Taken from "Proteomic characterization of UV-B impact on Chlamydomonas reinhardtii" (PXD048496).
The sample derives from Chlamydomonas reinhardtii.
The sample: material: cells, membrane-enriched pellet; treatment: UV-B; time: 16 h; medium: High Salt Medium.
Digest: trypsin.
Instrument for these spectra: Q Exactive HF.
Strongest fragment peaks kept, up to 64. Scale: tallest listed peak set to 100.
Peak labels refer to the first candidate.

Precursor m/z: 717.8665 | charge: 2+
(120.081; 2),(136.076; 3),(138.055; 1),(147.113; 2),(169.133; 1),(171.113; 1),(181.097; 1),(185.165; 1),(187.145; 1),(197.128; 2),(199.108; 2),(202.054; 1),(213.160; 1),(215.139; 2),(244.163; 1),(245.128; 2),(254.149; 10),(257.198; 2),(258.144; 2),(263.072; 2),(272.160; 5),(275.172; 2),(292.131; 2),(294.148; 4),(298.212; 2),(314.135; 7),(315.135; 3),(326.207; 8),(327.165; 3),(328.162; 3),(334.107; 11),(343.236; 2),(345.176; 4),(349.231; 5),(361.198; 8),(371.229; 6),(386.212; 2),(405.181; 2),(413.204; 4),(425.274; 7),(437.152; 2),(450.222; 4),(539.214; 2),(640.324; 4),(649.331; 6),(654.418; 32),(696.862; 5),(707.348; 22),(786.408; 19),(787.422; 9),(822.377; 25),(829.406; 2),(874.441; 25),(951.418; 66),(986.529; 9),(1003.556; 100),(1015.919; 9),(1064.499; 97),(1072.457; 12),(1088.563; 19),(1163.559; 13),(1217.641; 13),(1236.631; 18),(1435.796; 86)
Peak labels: a3 at 244.163; y2-NH3 at 245.128; b3-H2O at 254.149; int SGI at 258.144; b3 at 272.160; y7-H2O++ at 345.176; b4 at 371.229; y7 at 707.348; y8 at 822.377; y9 at 951.418; y10 at 1064.499; y11 at 1163.559
ID: GTLVIEDSGIGMSR (highly likely, 90%)
Formula: C59H103N17O22S | Intensity explained: 35% | Protein: Heat shock protein 90C (HSP90C, Q66T67) | Position in protein: 150-163 | Order not fixed by the main ion series: G1-L3, S8-R14